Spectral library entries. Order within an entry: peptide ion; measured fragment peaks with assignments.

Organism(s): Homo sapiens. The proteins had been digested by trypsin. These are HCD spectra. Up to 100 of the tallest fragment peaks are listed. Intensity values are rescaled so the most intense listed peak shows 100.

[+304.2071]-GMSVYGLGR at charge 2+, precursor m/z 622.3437
```
112.087 <10> <immonium R-NH3>
115.087 <3>
116.071 <4>
120.173 <2>
120.284 <4>
120.395 <5>
120.506 <3>
120.618 <2>
120.729 <3>
120.841 <3>
120.952 <4>
121.064 <3>
136.076 <22> <immonium Y>
143.117 <2>
157.108 <2> <y1-H2O>
158.092 <13> <y1-NH3>
171.113 <3>
172.108 <6>
173.091 <2>
175.119 <33> <y1>
198.087 <2>
215.114 <12> <y2-NH3>
221.092 <3>
227.756 <2>
230.171 <6>
232.140 <7> <y2>
233.182 <3>
300.136 <1>
305.216 <3> <whole tag>
320.159 <2> <int(VYG)>
328.198 <4> <y3-NH3>
331.187 <2>
345.224 <3> <y3>
362.237 <5> <b1>
385.219 <5> <y4-NH3>
402.245 <9> <y4>
407.192 <2> <int(SVYG)>
418.300 <2>
451.321 <2>
465.282 <2> <a2>
493.279 <6> <b2>
494.253 <2>
501.224 <2>
505.278 <1>
518.240 <2>
522.249 <1>
548.283 <7> <y5-NH3>
552.313 <2> <a3>
562.299 <5> <b3-H2O>
564.405 <2>
565.308 <10> <y5>
580.309 <18> <b3>
590.386 <6>
613.338 <3> <precursor-H2O^2>
616.365 <2>
651.383 <8> <a4>
661.367 <4> <b4-H2O>
664.376 <4> <y6>
679.377 <28> <b4>
751.409 <7> <y7>
814.445 <1> <a5>
824.416 <2>
842.440 <10> <b5>
882.448 <4> <y8>
899.462 <23> <b6>
930.459 <2>
931.464 <2>
939.468 <5>
984.549 <2>
993.485 <2>
996.492 <5>
1010.511 <2>
1011.502 <6>
1014.513 <10>
1018.628 <4>
1019.623 <5>
1022.509 <2>
1024.511 <2>
1028.526 <2>
1040.531 <2>
1047.511 <1>
1050.512 <1>
1052.518 <2>
1058.550 <2>
1064.523 <6>
1065.517 <16>
1068.526 <8>
1069.527 <13>
1071.536 <13>
1081.543 <31>
1082.541 <78>
1083.540 <100>
1086.551 <71>
1087.554 <77>
1088.558 <90>
1109.539 <2>
1110.536 <5>
1111.538 <5>
1113.542 <6>
1114.545 <7>
```
Conf.: 99%

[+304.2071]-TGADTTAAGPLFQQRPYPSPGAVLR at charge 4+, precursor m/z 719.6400
```
110.071 <3>
115.086 <5> <int(AA-CO)>
120.081 <12> <immonium F>
136.075 <5> <immonium Y>
139.086 <3>
143.081 <3> <int(AA)>
145.097 <4> <int(TA-CO)>
155.081 <13> <int(GP)>
157.097 <3> <int(PS-CO)>
167.081 <16> <int(PS-H2O)>
173.092 <4> <int(TA)>
175.118 <25> <y1>
183.149 <14> <int(PL-CO)>
185.092 <9> <int(PS)>
199.071 <7>
211.144 <8> <int(PL)>
226.118 <8> <int(AGP)>
230.171 <3>
244.092 <4> <int(GAD)>
268.165 <5> <int(GPL)>
271.176 <4> <y2-NH3>
282.108 <6>
305.215 <4> <whole tag>
306.695 <3> <y6^2>
325.181 <4>
352.699 <3>
357.691 <3>
366.696 <10>
375.702 <4>
381.210 <3>
386.200 <3>
394.217 <3>
395.207 <9>
399.210 <7>
403.223 <6>
406.263 <9> <b1>
407.713 <3>
408.215 <72>
416.726 <3>
417.220 <33> <int(RPY)>
429.736 <7>
443.733 <3>
451.320 <8>
452.738 <13>
463.284 <18> <b2>
506.327 <5> <a3>
534.321 <36> <b3>
564.403 <4>
595.361 <4>
606.845 <3> <y11^2>
609.673 <4>
612.381 <12> <y6>
649.347 <58> <b4>
670.873 <5> <y12^2>
671.375 <6> <y12^2 13C>
694.442 <3>
699.413 <3> <y7>
706.364 <7>
726.394 <3> <y13-NH3^2>
732.384 <22> <b5-H2O>
734.902 <10> <y13^2>
735.403 <12> <y13^2 13C>
750.395 <18> <b5>
770.413 <3>
796.465 <14> <y8>
807.416 <4>
808.436 <27> <y14^2>
808.938 <42> <y14^2 13C>
827.449 <3>
833.432 <23> <b6-H2O>
851.443 <10> <b6>
864.978 <11> <y15^2>
865.479 <17> <y15^2 13C>
898.490 <3>
904.471 <3> <b7-H2O>
904.994 <4> <y16-NH3^2>
905.492 <6> <y16-NH3^2 13C>
913.504 <40> <y16^2>
914.006 <81> <y16^2 13C>
922.480 <8> <b7>
933.507 <5> <y17-NH3^2>
934.006 <7> <y17-NH3^2 13C>
942.015 <46> <y17^2>
942.516 <100> <y17^2 13C>
969.525 <3>
977.534 <36> <y18^2>
978.035 <78> <y18^2 13C>
993.516 <6> <b8>
1013.052 <14> <y19^2>
1013.553 <35>
1050.537 <6> <b9>
1056.581 <28> <y10>
1063.579 <3> <y20^2>
1064.078 <9>
1195.656 <4> <y11-NH3>
1196.656 <4> <y11-NH3 13C>
1323.712 <3> <y12-NH3>
1324.716 <4> <y12-NH3 13C>
1451.768 <3> <y13-NH3>
1452.774 <3> <y13-NH3 13C>
```
Conf.: 99%

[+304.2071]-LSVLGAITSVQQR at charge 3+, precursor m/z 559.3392
```
110.071 <7>
112.087 <2> <immonium R-NH3>
116.071 <2>
120.081 <8>
136.075 <3>
143.118 <2> <int(LG-CO)>
146.092 <2>
157.133 <6> <int(AI-CO)>
158.092 <6> <y1-NH3>
159.092 <2>
159.112 <3> <int(SV-CO)>
161.092 <3> <int(TS-CO)>
171.077 <2> <int(TS-H2O)>
171.112 <6> <int(LG)>
175.119 <19> <y1>
185.128 <2> <int(AI)>
187.107 <2> <int(SV)>
187.144 <3> <int(IT-CO)>
189.087 <3> <int(TS)>
197.128 <4> <int(IT-H2O)>
215.139 <6> <int(IT)>
216.098 <2>
226.118 <2>
228.134 <3> <int(VQ)>
230.171 <2>
239.114 <1>
240.098 <3>
242.150 <4> <int(LGA)>
252.134 <1>
252.677 <2>
257.124 <2> <int(QQ)>
268.140 <2>
269.124 <3>
270.144 <4>
284.160 <2>
286.151 <7> <y2-NH3>
288.202 <2>
293.699 <3>
303.177 <7> <y2>
305.215 <4> <whole tag>
315.166 <2> <int(SVQ)>
325.187 <2>
359.245 <12>
373.759 <2>
376.252 <2>
380.155 <3>
387.756 <12>
390.304 <4> <a1>
396.198 <6>
397.181 <5>
413.225 <2> <y3-H2O>
414.208 <6> <y3-NH3>
416.213 <2> <int(TSVQ)>
418.299 <18> <b1>
431.235 <15> <y3>
451.321 <3>
477.337 <2> <a2>
487.320 <14> <b2-H2O>
489.336 <4>
505.331 <46> <b2>
513.276 <1> <y4-NH3>
530.302 <17> <y4>
533.326 <1>
548.371 <1>
576.404 <13> <a3>
586.389 <16> <b3-H2O>
599.324 <2> <y5-H2O>
600.309 <2> <y5-NH3>
601.365 <2>
603.403 <2>
604.399 <94> <b3>
617.335 <49> <y5>
617.388 <1>
674.355 <6>
674.417 <1>
675.416 <2>
682.360 <2>
689.489 <2> <a4>
700.371 <4> <y6-H2O>
701.360 <4> <y6-NH3>
703.393 <2>
717.483 <16> <b4>
718.382 <100> <y6>
718.474 <3>
728.365 <2>
773.502 <2>
774.504 <63> <b5>
813.457 <3> <y7-H2O>
817.546 <8> <a6>
831.465 <23> <y7>
838.493 <3>
844.536 <2>
845.541 <45> <b6>
902.502 <6> <y8>
941.515 <3> <y9-H2O>
942.506 <2> <y9-NH3>
958.622 <2> <b7>
959.523 <25> <y9>
1020.563 <9>
1072.610 <3> <y10>
```
Conf.: 99%

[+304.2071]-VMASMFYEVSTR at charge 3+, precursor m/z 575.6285
```
110.071 <5>
112.087 <2> <immonium R-NH3>
113.071 <1>
115.087 <2>
116.070 <2>
119.049 <3>
120.080 <100> <immonium F>
136.075 <53> <immonium Y>
141.066 <2> <int(AS-H2O)>
143.081 <4>
144.076 <1>
158.092 <6> <y1-NH3>
159.076 <1> <int(AS)>
159.091 <2>
161.091 <1> <int(ST-CO)>
169.133 <2>
173.128 <1>
175.118 <17> <y1>
183.112 <3>
189.087 <3> <int(ST)>
191.084 <3>
201.123 <3> <int(EV-CO)>
227.746 <2>
229.117 <1> <int(EV)>
230.170 <2>
233.181 <2>
241.129 <1>
251.121 <4> <int(MF-CO)>
258.156 <3> <y2-H2O>
259.139 <6> <y2-NH3>
265.117 <6> <int(YE-CO)>
272.106 <2>
276.166 <5> <y2>
279.115 <1> <int(MF)>
283.143 <12> <int(FY-CO)>
288.202 <2>
293.112 <10> <int(YE)>
298.139 <1>
305.215 <6> <whole tag>
310.150 <1>
311.138 <5> <int(FY)>
328.162 <2>
338.195 <3>
346.172 <7> <y3-NH3>
347.201 <1>
362.234 <1>
363.198 <14> <y3>
365.715 <3>
376.289 <7> <a1>
390.305 <1>
392.180 <2> <int(YEV)>
404.283 <31> <b1>
418.299 <3>
440.181 <4> <int(FYE)>
444.255 <2> <y4-H2O>
445.238 <3> <y4-NH3>
451.320 <8>
462.266 <32> <y4>
475.320 <2>
477.263 <27>
489.336 <1>
505.329 <2>
507.329 <2> <a2>
535.323 <26> <b2>
548.332 <4>
548.376 <1>
564.403 <3>
573.297 <6> <y5-H2O>
578.365 <4> <a3>
591.307 <39> <y5>
606.360 <30> <b3>
649.347 <1>
651.435 <3>
663.378 <1>
665.398 <7> <a4>
674.375 <1>
675.381 <35> <b4-H2O>
692.390 <2>
693.392 <56> <b4>
695.391 <2>
718.364 <4>
736.374 <6>
737.344 <2> <y6-NH3>
754.370 <52> <y6>
764.519 <2>
778.430 <2>
786.465 <1>
796.436 <8> <a5>
806.422 <11> <b5-H2O>
808.398 <2>
824.432 <24> <b5>
849.463 <6>
883.426 <2> <y7-H2O>
884.417 <1> <y7-NH3>
901.438 <29> <y7>
943.505 <2> <a6>
962.547 <1>
971.501 <6> <b6>
1032.475 <4> <y8>
1119.507 <2> <y9>
```
Conf.: 99%

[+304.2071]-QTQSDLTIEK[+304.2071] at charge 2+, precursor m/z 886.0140
```
110.072 <40>
121.084 <11>
136.076 <11>
175.119 <39>
179.172 <8>
181.652 <11>
196.858 <12>
214.574 <8>
227.103 <12>
227.745 <23>
227.760 <24>
230.172 <56>
232.179 <14>
233.182 <36>
235.634 <11>
248.194 <9>
264.409 <9>
272.172 <10>
305.216 <75> <whole tag>
322.244 <12>
323.226 <20>
388.290 <25>
405.285 <10> <a1>
419.209 <11>
420.243 <16>
424.289 <16>
433.275 <50> <b1>
446.059 <12>
451.287 <16>
451.322 <100> <y1>
452.284 <32>
468.278 <27>
499.241 <9>
501.773 <13>
504.307 <12>
506.033 <10>
534.322 <18> <b2>
548.374 <26>
563.397 <9>
564.406 <20>
566.367 <11>
580.364 <33> <y2>
582.365 <13>
634.387 <17> <a3>
662.385 <18> <b3>
693.453 <37> <y3>
701.383 <11>
704.394 <12>
705.399 <12>
707.398 <15>
708.401 <27>
749.416 <13> <b4>
765.470 <13>
773.541 <11>
794.499 <28> <y4>
822.487 <13>
837.442 <25>
860.519 <44>
861.522 <57>
864.442 <40> <b5>
877.517 <14>
877.976 <13>
888.516 <18>
907.590 <22> <y5>
909.503 <12>
910.507 <45>
936.539 <18>
951.487 <11>
977.528 <26> <b6>
1015.484 <12>
1034.534 <13>
1061.562 <14> <b7-NH3>
1078.571 <27> <b7>
1080.535 <20>
1124.167 <11>
1173.646 <14> <b8-H2O>
1209.575 <28>
1304.664 <15>
1320.706 <27> <b9>
1321.687 <25>
1322.648 <16>
1517.208 <11>
1592.848 <16>
1593.829 <16>
1594.819 <22>
1608.897 <13>
1609.872 <58>
1610.859 <64>
1612.829 <53>
1613.872 <41>
1615.894 <44>
1617.849 <11>
```
Conf.: 99%